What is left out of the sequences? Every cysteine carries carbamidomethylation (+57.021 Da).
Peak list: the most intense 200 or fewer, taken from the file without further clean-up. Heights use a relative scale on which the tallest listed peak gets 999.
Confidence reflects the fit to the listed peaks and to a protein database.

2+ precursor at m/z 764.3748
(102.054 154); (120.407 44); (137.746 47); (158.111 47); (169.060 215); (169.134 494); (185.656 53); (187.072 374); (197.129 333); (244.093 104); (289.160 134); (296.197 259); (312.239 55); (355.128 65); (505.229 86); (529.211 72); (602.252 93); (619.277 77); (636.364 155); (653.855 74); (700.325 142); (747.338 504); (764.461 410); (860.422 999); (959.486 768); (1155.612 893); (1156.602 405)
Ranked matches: {"EGGEPVVIQNSEGGR": 0.99}
Modified residues: none
Elemental formula: C62H102N20O25
Theoretical neutral mass: 1526.7325 Da
Precursor error: +1.7 ppm
Intensity explained: 77%
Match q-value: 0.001
Protein match: Chaperone protein DnaK (dnaK, S6A8V5)
Observed mass: 1526.735 Da
Residues whose order the peaks leave open: E1-G2, P5-V6, N10-E12, G13-R15
Peak labels: 102.054 is a(1) | 169.060 is b(2)-H2O | 169.134 is internal PV-CO | 187.072 is b(2) | 197.129 is internal PV | 244.093 is b(3) | 289.160 is y(3) | 296.197 is internal PVV | 355.128 is b(4)-H2O | 602.252 is y(6)-NH3 | 619.277 is y(6) | 747.338 is y(7) | 860.422 is y(8) | 959.486 is y(9) | 1155.612 is y(11)

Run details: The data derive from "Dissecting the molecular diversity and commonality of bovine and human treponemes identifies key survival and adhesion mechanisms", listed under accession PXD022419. The proteins had been digested by trypsin. The spectra were recorded on Q Exactive.